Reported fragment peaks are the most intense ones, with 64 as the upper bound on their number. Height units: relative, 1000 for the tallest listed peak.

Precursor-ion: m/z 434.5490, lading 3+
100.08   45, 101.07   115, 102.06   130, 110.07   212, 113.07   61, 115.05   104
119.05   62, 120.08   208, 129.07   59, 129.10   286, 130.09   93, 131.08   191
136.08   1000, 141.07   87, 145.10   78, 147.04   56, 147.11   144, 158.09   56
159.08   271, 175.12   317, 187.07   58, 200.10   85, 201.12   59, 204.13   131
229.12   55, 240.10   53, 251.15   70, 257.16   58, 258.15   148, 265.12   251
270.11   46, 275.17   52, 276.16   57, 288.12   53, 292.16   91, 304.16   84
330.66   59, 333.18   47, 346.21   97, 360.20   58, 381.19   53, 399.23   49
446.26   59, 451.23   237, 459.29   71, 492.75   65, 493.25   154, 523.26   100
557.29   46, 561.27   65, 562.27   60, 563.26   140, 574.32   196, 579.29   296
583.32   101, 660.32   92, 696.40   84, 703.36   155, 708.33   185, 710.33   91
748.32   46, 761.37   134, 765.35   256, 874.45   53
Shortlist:
1. GGGGAQLTHYGQR | very high, 99%
Mods: none
Error: -1.6 ppm
Matched intensity: 32%
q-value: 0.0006
Identified fragments: 175.12: y1; 360.20: y3; 523.26: y4; 660.32: y5; 330.66: y5²⁺; 761.37: y6; 381.19: y6²⁺; 874.45: y7; 115.05: b2; 158.09: y1-NH3; 492.75: y8-H2O²⁺; 493.25: y8-NH3²⁺; 101.07: immonium Q; 110.07: immonium H; 136.08: immonium Y
Another precursor seems to contribute: TGEQFER, charge 2, m/z 433.70; its peaks: 159.08: b2; 288.12: b3; 304.16: y2; 451.23: y3; 579.29: y4; 708.33: y5; 765.35: y6

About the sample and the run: Proteolysis was carried out with trypsin. The measurements were made on Q Exactive HF.